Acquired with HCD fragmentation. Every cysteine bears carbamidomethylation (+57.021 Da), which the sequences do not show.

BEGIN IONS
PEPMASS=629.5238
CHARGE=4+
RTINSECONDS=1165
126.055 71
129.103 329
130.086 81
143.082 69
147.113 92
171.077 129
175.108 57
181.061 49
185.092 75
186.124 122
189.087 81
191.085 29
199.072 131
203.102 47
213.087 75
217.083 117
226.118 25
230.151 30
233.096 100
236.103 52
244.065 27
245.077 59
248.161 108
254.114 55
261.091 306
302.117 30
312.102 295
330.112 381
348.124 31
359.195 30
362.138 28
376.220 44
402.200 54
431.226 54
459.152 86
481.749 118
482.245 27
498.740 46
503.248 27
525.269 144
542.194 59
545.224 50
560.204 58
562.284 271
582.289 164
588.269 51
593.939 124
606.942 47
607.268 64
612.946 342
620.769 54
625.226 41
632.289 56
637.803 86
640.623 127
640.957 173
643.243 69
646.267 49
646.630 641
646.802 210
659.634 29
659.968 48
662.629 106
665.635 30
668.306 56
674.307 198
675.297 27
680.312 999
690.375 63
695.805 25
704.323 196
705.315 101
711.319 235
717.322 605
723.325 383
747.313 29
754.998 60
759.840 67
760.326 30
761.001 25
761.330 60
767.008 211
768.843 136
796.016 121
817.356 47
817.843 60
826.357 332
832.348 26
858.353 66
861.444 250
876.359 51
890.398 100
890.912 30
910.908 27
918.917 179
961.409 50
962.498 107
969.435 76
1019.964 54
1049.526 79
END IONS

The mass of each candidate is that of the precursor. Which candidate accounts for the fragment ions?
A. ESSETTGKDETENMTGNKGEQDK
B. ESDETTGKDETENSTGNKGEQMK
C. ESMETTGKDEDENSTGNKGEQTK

The answer is C, ESMETTGKDEDENSTGNKGEQTK.

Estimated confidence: secure
Explained peaks:
* 680.312 = y19+++
* 646.630 = y18+++
* 723.325 = y20+++
* 330.112 = b3-H2O
* 612.946 = y17+++
* 826.357 = y15++
* 129.103 = y1-H2O
* 261.091 = internal-ME
* 562.284 = y5
* 861.444 = y8
* 767.008 = y21+++
* 646.802 = y12++
* 704.323 = y13++
* 918.917 = y17++
* 582.289 = y11++
* 525.269 = y10++
* 768.843 = y14++
* 199.072 = b2-H2O
* 593.939 = y16+++
* 186.124 = internal-GK
* 796.016 = y22+++
* 481.749 = y9++
* 217.083 = b2
* 248.161 = y2
* 962.498 = y9
* 890.398 = y16++
* 233.096 = internal-ME-CO
* 147.113 = y1
* 459.152 = b4-H2O
* 637.803 = y12-H2O++
* 130.086 = y1-NH3
* 189.087 = a2
* 1049.526 = y10
* 969.435 = y18++
* 185.092 = internal-TT-H2O
* 759.840 = y14-H2O++
* 690.375 = y6
* 817.843 = y15-NH3++
* 245.077 = internal-DE
* 560.204 = b5-H2O
* 175.108 = internal-TT-CO
* 1019.964 = y19++
* 402.200 = internal-TGKD
* 431.226 = y8++
* 817.356 = y15-H2O++
* 203.102 = internal-TT
* 376.220 = y3
* 348.124 = b3
* 760.326 = y14-NH3++
* 359.195 = y3-NH3
* 230.151 = y2-H2O
* 362.138 = internal-MET
* 695.805 = y13-NH3++